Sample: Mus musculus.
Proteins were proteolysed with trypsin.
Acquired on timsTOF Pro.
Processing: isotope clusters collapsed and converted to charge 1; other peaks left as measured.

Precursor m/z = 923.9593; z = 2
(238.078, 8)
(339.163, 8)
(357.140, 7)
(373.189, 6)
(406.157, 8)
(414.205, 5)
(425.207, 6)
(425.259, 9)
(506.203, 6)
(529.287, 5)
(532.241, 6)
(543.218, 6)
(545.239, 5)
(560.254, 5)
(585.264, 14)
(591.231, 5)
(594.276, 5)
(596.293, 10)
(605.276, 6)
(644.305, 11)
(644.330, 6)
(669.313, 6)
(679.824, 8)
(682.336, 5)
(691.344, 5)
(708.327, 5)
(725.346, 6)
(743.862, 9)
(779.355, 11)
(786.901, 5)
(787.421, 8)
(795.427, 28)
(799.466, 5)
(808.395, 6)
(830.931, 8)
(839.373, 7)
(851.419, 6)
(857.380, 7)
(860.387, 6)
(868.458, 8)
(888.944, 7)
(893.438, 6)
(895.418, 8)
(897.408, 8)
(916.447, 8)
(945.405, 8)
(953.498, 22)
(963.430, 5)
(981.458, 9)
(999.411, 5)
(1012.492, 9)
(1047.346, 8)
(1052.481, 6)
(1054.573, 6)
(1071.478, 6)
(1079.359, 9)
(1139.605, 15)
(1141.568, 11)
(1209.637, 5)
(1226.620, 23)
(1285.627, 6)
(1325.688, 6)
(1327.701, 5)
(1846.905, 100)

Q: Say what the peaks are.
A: {"y3 +LHR": 425.259, "y6 +PSW": 795.427, "y8 +SA": 953.498, "y10 +SV": 1139.605, "y11 +S": 1226.620, "y12 +V": 1325.688, "y14^2+ +FT": 787.421, "y15^2+ +S": 830.931, "b7": 708.327, "b10 +SVS": 981.458, "b11 +A": 1052.481, "b10-18": 963.430, "precursor": 1846.905}

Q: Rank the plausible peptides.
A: AN(+0.98)SFTVSSVSAPSWLHR, probability 0.95

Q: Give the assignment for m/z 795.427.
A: m/z 795.427 is y6: the last 6 residues (PSWLHR), charge 1+.